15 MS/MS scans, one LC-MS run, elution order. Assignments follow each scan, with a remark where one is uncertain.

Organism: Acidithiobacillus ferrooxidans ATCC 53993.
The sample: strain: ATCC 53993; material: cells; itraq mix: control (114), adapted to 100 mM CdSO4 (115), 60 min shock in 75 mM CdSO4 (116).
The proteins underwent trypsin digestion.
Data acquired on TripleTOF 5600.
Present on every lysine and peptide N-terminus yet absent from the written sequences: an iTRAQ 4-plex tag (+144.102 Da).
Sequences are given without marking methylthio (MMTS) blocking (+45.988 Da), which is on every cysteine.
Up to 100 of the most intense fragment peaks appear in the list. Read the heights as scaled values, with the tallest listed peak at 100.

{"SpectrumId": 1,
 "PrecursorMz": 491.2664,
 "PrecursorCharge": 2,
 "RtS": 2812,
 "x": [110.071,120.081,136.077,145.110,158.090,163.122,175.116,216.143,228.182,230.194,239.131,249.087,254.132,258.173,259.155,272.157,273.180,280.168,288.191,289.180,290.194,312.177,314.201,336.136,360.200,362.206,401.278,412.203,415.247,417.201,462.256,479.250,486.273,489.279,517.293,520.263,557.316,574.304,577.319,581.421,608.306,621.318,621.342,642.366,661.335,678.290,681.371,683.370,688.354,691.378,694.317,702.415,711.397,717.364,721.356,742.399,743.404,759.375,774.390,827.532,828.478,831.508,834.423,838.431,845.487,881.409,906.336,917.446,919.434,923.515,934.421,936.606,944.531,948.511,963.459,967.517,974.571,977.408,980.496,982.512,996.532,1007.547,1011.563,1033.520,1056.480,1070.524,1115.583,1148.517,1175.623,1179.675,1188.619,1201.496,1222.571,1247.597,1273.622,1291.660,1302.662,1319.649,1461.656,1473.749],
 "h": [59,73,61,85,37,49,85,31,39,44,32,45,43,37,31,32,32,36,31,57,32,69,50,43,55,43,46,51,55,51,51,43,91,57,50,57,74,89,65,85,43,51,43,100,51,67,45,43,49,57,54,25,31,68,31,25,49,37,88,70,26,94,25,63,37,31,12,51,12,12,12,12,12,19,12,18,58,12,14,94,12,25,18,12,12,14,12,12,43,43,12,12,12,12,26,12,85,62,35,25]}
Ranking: unknown

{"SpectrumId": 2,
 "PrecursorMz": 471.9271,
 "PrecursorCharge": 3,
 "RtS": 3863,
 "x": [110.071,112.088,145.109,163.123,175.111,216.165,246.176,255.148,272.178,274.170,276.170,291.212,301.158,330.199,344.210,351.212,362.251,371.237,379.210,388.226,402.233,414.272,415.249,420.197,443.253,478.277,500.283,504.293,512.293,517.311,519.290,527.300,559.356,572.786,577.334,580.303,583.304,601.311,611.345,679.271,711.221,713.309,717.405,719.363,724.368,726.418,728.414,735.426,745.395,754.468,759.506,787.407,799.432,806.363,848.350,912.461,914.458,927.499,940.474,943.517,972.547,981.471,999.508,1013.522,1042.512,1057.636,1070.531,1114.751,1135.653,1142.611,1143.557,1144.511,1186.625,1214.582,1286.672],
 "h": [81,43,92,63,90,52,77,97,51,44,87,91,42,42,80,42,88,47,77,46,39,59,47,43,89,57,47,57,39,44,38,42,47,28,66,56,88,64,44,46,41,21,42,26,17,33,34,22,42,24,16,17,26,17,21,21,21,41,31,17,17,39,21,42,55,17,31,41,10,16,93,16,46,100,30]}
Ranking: none found

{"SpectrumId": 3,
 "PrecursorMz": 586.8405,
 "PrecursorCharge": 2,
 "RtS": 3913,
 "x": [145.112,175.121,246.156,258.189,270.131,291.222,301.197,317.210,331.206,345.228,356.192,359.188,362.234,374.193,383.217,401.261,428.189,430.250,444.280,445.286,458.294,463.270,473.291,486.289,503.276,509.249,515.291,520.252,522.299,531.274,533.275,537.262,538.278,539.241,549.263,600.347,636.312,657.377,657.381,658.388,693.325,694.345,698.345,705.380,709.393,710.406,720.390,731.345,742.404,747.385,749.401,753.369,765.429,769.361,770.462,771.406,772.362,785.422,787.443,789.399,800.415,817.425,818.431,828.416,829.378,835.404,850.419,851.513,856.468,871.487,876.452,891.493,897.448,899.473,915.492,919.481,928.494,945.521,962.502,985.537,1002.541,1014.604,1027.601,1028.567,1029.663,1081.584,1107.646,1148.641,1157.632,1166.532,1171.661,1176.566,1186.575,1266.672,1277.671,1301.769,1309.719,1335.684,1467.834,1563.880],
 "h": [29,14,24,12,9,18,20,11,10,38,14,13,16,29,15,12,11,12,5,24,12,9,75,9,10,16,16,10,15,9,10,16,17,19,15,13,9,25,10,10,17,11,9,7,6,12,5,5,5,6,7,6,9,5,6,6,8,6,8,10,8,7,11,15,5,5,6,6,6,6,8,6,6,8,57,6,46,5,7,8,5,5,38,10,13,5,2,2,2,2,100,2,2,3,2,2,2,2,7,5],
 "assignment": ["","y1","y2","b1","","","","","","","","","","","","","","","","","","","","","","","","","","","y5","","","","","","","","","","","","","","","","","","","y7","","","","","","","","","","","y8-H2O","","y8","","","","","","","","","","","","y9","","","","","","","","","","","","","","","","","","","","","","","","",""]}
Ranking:
  LPATIASEAR	0.65

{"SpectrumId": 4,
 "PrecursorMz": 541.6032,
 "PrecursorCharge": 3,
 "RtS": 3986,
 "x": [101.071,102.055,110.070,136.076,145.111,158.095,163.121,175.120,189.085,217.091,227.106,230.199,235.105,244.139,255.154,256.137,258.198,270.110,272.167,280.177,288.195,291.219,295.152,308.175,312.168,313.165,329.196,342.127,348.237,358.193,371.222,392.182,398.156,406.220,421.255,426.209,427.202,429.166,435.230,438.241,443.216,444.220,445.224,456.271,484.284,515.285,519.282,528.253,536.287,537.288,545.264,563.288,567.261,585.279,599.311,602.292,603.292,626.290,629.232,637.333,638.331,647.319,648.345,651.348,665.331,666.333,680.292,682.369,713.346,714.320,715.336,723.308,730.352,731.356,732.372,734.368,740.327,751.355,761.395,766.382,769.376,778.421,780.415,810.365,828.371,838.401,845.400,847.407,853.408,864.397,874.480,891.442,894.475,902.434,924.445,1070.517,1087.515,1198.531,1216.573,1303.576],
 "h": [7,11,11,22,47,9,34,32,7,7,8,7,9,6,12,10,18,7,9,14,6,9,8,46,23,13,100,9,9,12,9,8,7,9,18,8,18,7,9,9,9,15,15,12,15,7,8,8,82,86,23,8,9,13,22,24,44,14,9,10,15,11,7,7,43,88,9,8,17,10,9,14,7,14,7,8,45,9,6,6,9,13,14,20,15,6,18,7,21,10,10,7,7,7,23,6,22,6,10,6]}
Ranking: unidentified

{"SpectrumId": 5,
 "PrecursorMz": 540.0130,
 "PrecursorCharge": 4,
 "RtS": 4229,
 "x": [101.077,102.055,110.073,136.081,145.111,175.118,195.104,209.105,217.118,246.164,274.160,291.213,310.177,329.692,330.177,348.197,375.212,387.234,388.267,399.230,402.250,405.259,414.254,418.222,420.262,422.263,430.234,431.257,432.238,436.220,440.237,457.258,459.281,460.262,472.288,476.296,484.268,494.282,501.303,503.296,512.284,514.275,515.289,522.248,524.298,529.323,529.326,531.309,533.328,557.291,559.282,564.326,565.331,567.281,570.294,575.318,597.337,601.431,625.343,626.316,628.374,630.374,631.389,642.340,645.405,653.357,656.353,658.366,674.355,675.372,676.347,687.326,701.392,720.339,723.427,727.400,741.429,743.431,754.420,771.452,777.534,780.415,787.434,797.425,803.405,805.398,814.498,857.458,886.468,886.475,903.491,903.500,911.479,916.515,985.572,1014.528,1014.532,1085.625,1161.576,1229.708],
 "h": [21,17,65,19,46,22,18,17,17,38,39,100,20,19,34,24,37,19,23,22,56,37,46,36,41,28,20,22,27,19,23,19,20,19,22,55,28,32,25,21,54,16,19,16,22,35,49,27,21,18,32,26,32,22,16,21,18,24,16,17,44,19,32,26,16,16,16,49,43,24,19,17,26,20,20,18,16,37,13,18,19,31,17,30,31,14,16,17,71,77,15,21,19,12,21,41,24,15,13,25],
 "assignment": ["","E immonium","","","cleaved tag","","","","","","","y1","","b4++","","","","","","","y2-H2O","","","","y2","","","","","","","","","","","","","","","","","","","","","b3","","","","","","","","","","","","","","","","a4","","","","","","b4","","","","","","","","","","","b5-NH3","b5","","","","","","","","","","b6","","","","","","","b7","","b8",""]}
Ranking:
  RLDELDQM(ox)TADGTMEK	0.70
  RLDELDQMTADGTM(ox)EK	0.30

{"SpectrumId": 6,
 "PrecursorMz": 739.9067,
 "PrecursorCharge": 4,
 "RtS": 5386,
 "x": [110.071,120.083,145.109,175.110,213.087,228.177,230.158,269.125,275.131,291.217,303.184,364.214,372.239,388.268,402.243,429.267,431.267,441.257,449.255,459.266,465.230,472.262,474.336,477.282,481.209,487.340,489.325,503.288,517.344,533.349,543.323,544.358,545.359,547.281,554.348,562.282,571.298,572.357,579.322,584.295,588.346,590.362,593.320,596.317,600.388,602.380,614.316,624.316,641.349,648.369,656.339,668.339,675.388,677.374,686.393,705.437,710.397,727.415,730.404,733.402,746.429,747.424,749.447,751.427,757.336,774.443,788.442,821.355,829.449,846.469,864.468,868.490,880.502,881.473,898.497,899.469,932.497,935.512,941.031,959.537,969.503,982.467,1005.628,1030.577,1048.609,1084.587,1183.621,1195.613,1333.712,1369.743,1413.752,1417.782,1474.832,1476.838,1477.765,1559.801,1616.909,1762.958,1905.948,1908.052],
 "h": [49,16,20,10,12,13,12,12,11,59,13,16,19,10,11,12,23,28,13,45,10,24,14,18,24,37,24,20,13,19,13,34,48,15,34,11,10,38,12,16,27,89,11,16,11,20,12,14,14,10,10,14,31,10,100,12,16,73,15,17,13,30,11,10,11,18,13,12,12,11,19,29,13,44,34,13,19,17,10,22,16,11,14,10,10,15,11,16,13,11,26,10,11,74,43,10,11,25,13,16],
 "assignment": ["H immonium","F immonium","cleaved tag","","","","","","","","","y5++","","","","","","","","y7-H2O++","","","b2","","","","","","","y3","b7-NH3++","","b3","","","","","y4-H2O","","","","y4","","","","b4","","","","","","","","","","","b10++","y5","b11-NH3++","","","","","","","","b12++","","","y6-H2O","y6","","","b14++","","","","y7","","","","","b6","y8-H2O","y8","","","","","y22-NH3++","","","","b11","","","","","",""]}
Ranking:
  GKAGMKPTSEGVADFLAHHGKEL	0.99

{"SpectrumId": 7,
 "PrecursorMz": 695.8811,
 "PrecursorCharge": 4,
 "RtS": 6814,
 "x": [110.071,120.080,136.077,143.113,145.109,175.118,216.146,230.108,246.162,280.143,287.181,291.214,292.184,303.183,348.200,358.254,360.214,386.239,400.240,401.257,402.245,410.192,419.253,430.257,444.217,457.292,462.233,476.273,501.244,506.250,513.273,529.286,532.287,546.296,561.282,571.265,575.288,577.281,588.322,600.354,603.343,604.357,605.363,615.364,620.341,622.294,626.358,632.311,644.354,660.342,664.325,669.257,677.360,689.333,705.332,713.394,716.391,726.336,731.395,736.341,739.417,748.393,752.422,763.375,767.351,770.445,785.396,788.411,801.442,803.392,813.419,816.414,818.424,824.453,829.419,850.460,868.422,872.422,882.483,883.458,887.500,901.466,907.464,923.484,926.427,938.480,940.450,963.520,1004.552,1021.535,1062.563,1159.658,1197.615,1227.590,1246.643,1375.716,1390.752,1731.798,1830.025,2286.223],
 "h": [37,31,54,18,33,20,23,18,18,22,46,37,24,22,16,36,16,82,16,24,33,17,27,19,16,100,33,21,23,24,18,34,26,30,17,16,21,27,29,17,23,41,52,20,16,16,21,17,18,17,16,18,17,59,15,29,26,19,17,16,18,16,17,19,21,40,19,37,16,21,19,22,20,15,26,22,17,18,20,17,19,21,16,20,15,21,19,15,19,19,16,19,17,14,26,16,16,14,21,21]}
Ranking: none found

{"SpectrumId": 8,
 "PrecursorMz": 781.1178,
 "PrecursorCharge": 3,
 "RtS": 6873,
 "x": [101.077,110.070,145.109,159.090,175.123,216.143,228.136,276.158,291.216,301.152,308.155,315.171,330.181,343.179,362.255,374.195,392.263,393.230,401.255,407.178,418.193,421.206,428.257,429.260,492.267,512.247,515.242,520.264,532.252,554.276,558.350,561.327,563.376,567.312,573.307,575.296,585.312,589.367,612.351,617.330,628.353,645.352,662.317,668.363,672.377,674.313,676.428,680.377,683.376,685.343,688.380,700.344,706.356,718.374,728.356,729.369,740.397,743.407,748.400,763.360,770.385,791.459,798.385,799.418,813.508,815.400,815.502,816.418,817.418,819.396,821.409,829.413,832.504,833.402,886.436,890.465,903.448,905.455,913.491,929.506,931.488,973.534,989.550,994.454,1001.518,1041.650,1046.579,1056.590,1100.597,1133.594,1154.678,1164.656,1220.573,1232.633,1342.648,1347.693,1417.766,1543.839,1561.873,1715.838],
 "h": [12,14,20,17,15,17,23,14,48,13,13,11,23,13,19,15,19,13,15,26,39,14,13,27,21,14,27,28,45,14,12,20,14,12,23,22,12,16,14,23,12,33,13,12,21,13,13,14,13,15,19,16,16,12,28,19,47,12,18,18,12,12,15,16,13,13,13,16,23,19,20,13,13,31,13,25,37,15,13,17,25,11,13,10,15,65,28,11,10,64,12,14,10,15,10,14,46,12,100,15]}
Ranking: no peptide assigned

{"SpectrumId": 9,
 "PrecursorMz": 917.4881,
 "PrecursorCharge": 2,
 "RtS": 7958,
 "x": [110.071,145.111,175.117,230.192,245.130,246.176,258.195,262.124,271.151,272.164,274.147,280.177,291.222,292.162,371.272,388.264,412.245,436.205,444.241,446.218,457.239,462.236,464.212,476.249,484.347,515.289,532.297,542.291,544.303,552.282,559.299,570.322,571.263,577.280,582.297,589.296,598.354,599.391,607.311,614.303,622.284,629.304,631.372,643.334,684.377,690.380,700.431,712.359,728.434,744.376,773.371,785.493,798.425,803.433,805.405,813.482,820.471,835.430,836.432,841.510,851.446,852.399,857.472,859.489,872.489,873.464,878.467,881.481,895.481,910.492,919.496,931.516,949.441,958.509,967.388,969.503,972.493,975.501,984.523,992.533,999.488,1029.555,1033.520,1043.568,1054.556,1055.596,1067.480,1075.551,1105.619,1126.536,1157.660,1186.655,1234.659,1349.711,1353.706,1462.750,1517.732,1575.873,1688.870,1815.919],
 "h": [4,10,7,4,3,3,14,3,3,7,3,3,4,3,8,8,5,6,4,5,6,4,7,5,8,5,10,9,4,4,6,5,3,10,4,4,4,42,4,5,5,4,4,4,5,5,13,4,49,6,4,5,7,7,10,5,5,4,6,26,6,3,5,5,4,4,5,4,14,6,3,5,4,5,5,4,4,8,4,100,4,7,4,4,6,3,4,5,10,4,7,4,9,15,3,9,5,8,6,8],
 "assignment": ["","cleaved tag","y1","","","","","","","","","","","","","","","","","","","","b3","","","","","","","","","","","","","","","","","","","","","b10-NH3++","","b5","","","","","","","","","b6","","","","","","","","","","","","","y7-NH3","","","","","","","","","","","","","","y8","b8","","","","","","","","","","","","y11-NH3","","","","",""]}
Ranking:
  MGMILDMPLRDIER	0.90

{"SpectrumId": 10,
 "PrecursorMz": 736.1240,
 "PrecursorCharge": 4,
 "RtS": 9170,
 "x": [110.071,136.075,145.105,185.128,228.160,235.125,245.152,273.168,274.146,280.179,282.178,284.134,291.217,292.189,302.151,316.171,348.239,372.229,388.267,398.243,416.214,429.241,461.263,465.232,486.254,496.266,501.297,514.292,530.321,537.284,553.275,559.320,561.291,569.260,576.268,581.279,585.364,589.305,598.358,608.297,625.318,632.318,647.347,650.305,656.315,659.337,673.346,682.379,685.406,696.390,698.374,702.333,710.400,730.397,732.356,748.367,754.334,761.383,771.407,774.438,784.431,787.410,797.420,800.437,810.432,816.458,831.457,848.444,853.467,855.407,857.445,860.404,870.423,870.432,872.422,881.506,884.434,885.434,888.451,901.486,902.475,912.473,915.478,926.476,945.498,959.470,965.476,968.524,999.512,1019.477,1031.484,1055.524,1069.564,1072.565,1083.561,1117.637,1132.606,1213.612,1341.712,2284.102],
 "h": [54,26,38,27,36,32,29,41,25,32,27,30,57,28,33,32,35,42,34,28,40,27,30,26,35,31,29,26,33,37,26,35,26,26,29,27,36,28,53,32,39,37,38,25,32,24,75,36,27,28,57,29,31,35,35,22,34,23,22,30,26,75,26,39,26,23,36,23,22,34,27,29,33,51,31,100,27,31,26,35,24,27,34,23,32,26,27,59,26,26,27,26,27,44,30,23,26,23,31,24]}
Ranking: none found

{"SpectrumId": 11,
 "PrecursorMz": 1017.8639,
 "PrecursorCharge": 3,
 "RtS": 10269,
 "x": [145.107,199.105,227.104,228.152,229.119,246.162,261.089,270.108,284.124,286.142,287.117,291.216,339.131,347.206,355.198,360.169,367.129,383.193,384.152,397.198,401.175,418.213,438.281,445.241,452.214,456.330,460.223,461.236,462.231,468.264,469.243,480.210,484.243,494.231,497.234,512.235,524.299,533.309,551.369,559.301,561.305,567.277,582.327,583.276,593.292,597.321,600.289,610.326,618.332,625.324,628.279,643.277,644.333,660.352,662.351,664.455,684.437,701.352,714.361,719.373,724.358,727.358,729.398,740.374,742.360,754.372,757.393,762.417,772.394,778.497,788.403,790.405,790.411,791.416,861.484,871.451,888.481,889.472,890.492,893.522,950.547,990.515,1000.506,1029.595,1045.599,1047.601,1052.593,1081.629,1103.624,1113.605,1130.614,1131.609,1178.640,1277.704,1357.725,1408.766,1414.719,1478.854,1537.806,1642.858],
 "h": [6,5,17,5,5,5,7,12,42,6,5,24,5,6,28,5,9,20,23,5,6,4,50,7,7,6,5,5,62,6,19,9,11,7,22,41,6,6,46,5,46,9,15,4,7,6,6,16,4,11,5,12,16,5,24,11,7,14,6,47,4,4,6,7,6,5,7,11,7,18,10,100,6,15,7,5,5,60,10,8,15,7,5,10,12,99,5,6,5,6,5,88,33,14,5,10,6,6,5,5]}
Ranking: not identified

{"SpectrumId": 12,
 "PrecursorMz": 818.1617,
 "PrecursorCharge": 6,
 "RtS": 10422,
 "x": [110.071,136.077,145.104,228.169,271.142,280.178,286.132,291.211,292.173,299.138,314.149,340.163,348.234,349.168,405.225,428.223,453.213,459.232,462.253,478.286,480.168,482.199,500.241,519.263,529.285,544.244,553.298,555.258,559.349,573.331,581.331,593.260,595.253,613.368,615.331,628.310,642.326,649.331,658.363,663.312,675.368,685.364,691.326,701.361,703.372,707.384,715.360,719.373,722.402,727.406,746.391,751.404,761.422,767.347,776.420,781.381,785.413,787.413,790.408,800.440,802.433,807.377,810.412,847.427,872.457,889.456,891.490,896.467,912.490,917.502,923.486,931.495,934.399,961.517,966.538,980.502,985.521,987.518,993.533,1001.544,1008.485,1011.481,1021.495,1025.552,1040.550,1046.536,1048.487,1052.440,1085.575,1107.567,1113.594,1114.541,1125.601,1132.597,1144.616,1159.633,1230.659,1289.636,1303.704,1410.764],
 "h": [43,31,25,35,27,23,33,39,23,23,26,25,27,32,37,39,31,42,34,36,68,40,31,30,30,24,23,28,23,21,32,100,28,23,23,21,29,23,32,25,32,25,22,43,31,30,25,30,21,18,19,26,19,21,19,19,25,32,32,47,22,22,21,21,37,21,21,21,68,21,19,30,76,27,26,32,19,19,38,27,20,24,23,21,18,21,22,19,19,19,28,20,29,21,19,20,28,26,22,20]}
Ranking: no peptide assigned

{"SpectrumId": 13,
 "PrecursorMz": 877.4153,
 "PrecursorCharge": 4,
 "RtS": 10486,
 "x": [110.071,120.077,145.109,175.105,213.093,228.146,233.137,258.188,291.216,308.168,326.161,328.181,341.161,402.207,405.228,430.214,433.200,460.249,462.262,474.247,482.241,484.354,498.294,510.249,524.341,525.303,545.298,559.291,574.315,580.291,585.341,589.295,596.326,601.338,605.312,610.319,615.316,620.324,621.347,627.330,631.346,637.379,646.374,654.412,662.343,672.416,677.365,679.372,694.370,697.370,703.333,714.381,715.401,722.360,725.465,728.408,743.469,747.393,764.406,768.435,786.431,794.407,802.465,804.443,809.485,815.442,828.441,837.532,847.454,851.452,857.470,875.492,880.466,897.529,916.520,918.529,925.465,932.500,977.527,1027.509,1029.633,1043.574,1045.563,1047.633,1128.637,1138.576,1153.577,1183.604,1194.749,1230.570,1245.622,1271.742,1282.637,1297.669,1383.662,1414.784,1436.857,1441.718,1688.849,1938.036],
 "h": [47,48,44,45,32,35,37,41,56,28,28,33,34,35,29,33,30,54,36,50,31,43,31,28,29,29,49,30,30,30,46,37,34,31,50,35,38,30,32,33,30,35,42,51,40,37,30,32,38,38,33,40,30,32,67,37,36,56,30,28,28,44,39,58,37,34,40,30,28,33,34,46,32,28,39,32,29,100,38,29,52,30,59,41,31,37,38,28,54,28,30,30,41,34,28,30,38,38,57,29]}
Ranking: no reliable match

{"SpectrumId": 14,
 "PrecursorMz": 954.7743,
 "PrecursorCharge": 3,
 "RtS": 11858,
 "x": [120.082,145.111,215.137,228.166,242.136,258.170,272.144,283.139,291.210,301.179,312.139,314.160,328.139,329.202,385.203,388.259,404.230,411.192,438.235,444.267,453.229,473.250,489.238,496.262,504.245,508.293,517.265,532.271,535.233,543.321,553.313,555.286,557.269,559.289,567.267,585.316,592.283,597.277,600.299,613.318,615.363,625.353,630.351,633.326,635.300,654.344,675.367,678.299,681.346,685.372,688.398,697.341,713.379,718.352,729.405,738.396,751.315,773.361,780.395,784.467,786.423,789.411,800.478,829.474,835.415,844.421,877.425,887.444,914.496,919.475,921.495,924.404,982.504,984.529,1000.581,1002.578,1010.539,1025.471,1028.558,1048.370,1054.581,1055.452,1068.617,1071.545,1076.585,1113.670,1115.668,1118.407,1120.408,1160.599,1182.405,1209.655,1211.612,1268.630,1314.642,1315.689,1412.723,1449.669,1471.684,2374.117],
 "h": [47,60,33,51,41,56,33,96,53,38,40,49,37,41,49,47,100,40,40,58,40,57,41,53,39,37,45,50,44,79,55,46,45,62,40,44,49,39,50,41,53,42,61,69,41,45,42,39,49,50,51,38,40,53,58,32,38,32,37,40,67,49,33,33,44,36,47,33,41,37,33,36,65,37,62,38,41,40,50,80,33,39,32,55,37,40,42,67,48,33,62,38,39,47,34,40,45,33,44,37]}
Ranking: no reliable match

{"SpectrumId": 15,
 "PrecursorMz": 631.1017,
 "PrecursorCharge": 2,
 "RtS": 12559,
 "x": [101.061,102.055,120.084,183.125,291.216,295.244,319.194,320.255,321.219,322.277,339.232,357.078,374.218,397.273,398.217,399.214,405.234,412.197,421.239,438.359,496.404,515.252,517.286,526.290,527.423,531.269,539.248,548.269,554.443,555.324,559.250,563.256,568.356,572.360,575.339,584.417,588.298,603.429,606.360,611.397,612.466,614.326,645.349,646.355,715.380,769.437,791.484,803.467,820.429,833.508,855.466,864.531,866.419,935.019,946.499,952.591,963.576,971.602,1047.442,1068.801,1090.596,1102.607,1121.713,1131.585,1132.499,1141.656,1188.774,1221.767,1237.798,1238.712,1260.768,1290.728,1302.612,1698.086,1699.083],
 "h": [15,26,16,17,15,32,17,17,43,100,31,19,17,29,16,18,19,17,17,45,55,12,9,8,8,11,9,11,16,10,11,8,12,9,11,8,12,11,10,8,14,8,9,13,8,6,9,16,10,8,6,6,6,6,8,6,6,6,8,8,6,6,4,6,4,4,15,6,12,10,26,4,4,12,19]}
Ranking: none found